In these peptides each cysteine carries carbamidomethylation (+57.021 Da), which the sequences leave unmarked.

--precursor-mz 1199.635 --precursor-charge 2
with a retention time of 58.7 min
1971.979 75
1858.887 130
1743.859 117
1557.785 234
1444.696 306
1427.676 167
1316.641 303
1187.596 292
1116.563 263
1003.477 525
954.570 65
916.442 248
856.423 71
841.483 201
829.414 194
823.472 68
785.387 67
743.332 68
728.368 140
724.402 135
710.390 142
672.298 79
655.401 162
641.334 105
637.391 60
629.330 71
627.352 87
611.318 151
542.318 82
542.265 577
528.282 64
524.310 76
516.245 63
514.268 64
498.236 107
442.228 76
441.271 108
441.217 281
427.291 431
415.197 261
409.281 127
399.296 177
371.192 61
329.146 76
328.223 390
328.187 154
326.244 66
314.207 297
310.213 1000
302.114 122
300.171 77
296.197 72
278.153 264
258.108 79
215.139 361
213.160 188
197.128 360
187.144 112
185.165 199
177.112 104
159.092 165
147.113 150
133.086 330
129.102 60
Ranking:
  ITLVLDWLQEALSSTSVTYMK [high, 99%]
Elemental formula: C109H176N24O34S
Theoretical neutral mass: 2397.2501 Da
Explained intensity: 86%
Backbone bonds with an ion: 19 of 20
Precursor neutral mass: 2397.255 Da
Ions assigned:
| m/z | ion |
|---|---|
| 147.11 | y1+ |
| 278.15 | y2+ |
| 441.22 | y3+ |
| 542.27 | y4+ |
| 641.33 | y5+ |
| 728.37 | y6+ |
| 829.41 | y7+ |
| 916.44 | y8+ |
| 1003.48 | y9+ |
| 1116.56 | y10+ |
| 1187.60 | y11+ |
| 1316.64 | y12+ |
| 1444.70 | y13+ |
| 1557.79 | y14+ |
| 1743.86 | y15+ |
| 1858.89 | y16+ |
| 1971.98 | y17+ |
| 215.14 | b2+ |
| 328.22 | b3+ |
| 427.29 | b4+ |
| 655.40 | b6+ |
| 841.48 | b7+ |
| 954.57 | b8+ |
| 129.10 | y1-H2O+ |
| 1427.68 | y13-NH3+ |
| 197.13 | b2-H2O+ |
| 310.21 | b3-H2O+ |
| 409.28 | b4-H2O+ |
| 637.39 | b6-H2O+ |
| 823.47 | b7-H2O+ |
| 187.14 | a2+ |
| 399.30 | a4+ |
| 185.17 | internal LV-CO |
| 213.16 | internal LV |
| 258.11 | internal QE |
| 296.20 | internal TLV-H2O |
| 300.17 | internal WL |
| 302.11 | internal DW |
| 314.21 | internal TLV |
| 326.24 | internal LVL |
| 328.19 | internal VLD |
| 329.15 | internal QEA |
| 371.19 | internal LQE |
| 415.20 | internal LDW |
| 441.27 | internal LVLD |
| 442.23 | internal LQEA |
| 514.27 | internal VLDW |
| 528.28 | internal LDWL |
| 159.09 | immonium W |

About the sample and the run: Proteins were cut into peptides with trypsin. Source instrument: Q Exactive.